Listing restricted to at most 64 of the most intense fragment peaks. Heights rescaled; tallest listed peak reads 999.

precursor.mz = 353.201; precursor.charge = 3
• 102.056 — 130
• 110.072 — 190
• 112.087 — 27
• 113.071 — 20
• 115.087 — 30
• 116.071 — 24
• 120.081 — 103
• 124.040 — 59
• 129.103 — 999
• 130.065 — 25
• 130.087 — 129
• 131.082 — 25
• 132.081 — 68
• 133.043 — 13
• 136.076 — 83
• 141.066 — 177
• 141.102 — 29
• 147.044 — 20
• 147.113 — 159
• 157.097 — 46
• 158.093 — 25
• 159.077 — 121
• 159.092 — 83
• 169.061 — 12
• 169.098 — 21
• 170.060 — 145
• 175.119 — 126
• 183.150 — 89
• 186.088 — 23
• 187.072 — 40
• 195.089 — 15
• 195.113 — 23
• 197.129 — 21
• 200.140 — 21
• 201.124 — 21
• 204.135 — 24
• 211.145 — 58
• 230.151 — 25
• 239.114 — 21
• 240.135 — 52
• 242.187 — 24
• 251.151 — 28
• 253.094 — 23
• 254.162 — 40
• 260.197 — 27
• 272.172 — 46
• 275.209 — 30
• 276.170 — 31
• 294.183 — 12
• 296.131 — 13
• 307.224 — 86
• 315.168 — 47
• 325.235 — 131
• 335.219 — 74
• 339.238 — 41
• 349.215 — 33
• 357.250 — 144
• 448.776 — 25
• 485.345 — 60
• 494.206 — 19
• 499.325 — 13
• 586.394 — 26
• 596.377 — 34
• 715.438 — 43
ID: GEGVETKPIK, 99%
Backbone bonds with an ion: 8 of 9; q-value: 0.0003
Marked peaks: 147.113 = y1+ | 260.197 = y2+ | 357.250 = y3+ | 485.345 = y4+ | 586.394 = y5+ | 715.438 = y6+ | 272.172 = y7+++ | 187.072 = b2+ | 129.103 = y1-H2O+ | 130.087 = y1-NH3+ | 242.187 = y2-H2O+ | 339.238 = y3-H2O+ | 349.215 = y6-H2O++ | 169.061 = b2-H2O+ | 159.077 = a2+ | 102.056 = E immonium

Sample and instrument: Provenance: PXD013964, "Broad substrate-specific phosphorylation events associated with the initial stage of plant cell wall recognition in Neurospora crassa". The material is from Neurospora crassa. Sample details: strain: FGSC 2489; genotype: wild type; medium: Vogel's salts, pre-grown on 2% sucrose; treatment: D-galacturonic acid + L-rhamnose; dose: 1 mM each; time: 2 minute. enzyme=trypsin. Instrument for these spectra: Q Exactive.